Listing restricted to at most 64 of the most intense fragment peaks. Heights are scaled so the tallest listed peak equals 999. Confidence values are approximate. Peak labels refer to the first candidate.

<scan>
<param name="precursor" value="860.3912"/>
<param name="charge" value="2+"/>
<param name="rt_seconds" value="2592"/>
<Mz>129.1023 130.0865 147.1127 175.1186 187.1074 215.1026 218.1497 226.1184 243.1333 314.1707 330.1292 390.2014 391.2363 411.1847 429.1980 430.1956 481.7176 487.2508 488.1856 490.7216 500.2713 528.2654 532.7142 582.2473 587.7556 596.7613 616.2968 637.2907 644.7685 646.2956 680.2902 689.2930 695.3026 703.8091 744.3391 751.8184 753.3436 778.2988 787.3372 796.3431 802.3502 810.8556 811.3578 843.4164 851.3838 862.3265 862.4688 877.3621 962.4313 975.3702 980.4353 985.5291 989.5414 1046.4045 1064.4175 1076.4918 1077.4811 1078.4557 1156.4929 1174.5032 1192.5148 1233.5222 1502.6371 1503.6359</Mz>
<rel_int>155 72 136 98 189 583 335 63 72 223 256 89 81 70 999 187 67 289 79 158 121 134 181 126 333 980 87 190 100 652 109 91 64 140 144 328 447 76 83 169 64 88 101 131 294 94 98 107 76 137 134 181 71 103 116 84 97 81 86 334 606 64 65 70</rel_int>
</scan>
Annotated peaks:
| m/z | ion |
|---|---|
| 147.1127 | y1 +K |
| 218.1497 | y2 +A |
| 487.2508 | y5 +GPD |
| 616.2968 | y6 +E |
| 843.4164 | y8 +NI |
| 1192.5148 | y11 +PD[Cation:Ca]V |
| 596.7613 | y11++ |
| 646.2956 | y12++ +V |
| 703.8091 | y13++ +D |
| 753.3436 | y14++ +V |
| 810.8556 | y15++ +D |
| 215.1026 | b2 +VD |
| 314.1707 | b3 +V |
| 429.1980 | b4 +D |
| 528.2654 | b5 +V |
| 778.2988 | b7 +PD[Cation:Ca] |
| 877.3621 | b8 +V |
| 1233.5222 | b11 +NIE |
| 1502.6371 | b14 +GPD |
| 129.1023 | y1-H2O |
| 130.0865 | y1-NH3 |
| 1174.5032 | y11-H2O |
| 587.7556 | y11-H2O++ |
| 637.2907 | y12-H2O++ |
| 695.3026 | y13-NH3++ |
| 744.3391 | y14-H2O++ |
| 802.3502 | y15-NH3++ |
| 411.1847 | b4-H2O |
| 187.1074 | a2 |
| 500.2713 | a5 |
| 851.3838 | parent-H2O++ |
| 243.1333 | internal IE |
| 330.1292 | internal DVD |
| 811.3578 | y15++ 13C |
| 1503.6359 | b14 13C |
Best match: VDVDVPDVNIEGPDAK, carrying a calcium ion in place of two protons (+37.947 Da) at an undetermined site
Match probability: 0.90
Organism: Homo sapiens
Observed mass: 1718.768 Da

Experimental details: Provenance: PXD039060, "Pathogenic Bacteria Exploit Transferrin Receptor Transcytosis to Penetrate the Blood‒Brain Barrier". The sample analysed here came from Homo sapiens. Recorded for this sample: strain: HBMEC (human brain microvascular endothelial cells). Proteolytic enzyme: trypsin. Instrument = Q Exactive HF; fragmentation = HCD.